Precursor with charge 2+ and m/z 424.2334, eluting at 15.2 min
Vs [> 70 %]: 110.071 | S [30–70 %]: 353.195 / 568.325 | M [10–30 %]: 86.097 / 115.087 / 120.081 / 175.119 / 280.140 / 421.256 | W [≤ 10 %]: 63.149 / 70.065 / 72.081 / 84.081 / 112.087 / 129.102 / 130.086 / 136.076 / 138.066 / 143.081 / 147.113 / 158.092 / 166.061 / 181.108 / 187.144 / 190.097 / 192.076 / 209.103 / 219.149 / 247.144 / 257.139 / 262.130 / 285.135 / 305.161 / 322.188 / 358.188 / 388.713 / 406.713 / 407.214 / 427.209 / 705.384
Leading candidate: AAHFVFR (very high)
Elemental formula: C41H58N12O8 | Theoretical neutral mass: 846.4501 Da | Mass error: +2.6 ppm | Matched intensity: 84% | Cleavages seen: 6 of 6 | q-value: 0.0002 | Protein match: Neural cell adhesion molecule 1 (Ncam1, P13595) | Protein positions: 685-691 | Taxon: Mus musculus | Neutral mass: 846.452 Da | Stretches of unproven order: none
Assignments:
- 110.071: Imm-H
- 568.325: y4
- 353.195: y5 2+
- 421.256: y3
- 175.119: y1
- 280.140: b3
- 115.087: a2
- 120.081: Imm-F
- 209.103: internal-AH
- 262.130: b3-H2O
- 285.135: internal-HF
- 257.139: internal-HF-CO
- 705.384: y5
- 305.161: y2-NH3
- 322.188: y2
- 388.713: y6 2+
- 72.081: Imm-V
- 143.081: b2
- 158.092: y1-NH3
- 181.108: internal-AH-CO
- 112.087: Imm-R-NH3
- 219.149: internal-FV-CO
- 247.144: internal-FV
- 427.209: b4

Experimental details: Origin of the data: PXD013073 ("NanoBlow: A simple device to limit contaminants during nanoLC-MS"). The sample was obtained from Mus musculus. The sample: material: brain tryptic digest; dose: 500 ng peptide injected. Digest: trypsin. Acquisition: HCD on Q Exactive.